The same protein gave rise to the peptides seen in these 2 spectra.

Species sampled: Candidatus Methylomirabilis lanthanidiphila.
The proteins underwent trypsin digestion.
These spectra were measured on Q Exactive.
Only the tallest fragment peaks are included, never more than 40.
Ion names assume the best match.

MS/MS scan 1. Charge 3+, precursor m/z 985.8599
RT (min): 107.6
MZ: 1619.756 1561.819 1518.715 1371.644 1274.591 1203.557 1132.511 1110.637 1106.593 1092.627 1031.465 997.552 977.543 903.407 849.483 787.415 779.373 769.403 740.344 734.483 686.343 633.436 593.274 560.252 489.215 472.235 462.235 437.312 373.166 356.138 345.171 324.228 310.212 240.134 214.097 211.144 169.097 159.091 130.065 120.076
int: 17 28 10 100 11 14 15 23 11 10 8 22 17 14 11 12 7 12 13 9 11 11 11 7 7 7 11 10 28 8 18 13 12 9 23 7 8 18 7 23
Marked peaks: 462.235: y(3) +WEK | 593.274: y(4) +M | 740.344: y(5) +F | 903.407: y(6) +Y | 1031.465: y(7) +Q | 1132.511: y(8) +T | 1203.557: y(9) +A | 1274.591: y(10) +A | 1371.644: y(11) +P | 1518.715: y(12) +F | 1619.756: y(13) +T | 373.166: b(2) +WW | 472.235: b(3) +V | 787.415: b(6) +TLT | 997.552: b(8) +PI | 1110.637: b(9) +L | 769.403: b(6)-18 | 1092.627: b(9)-18 | 345.171: a(2) | 169.097: int(PA) | 211.144: int(PI) | 240.134: int(PAA) | 324.228: int(PIL) | 437.312: int(PILL) | 159.091: immonium W
Sequence: WWVTLTPILLITFPAATQYFMWEK
Probability correct: 99%

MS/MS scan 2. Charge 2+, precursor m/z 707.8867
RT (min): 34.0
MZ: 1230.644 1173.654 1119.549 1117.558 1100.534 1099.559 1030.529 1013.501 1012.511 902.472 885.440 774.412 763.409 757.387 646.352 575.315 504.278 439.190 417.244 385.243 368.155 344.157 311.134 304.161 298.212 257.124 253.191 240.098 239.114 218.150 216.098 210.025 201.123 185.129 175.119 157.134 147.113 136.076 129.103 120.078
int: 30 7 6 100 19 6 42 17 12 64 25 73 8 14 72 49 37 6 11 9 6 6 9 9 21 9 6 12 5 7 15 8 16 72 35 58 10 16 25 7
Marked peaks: 175.119: y(1) +R | 304.161: y(2) +E | 417.244: y(3) +L | 504.278: y(4) +S | 575.315: y(5) +A | 646.352: y(6) +A | 774.412: y(7) +Q | 902.472: y(8) +Q | 1030.529: y(9) +Q | 1117.558: y(10) +S | 1230.644: y(11) +L | 185.129: b(2) +AL | 298.212: b(3) +L | 385.243: b(4) +S | 757.387: y(7)-17 | 885.440: y(8)-17 | 1012.511: y(9)-18 | 1013.501: y(9)-17 | 1099.559: y(10)-18 | 1100.534: y(10)-17 | 157.134: a(2) | 201.123: int(LS) | 216.098: int(SQ) | 257.124: int(QQ) | 344.157: int(SQQ)
Sequence: ALLSQQQAASLER
Probability correct: 99%

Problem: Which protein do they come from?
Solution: Ammonia monooxygenase (MELA_02442, A0A564ZNC4).

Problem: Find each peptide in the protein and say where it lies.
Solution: ALLSQQQAASLER (2-14), WWVTLTPILLITFPAATQYFMWEK (54-77).

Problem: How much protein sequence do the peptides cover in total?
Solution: They account for 37 of the protein's 243 residues (15%).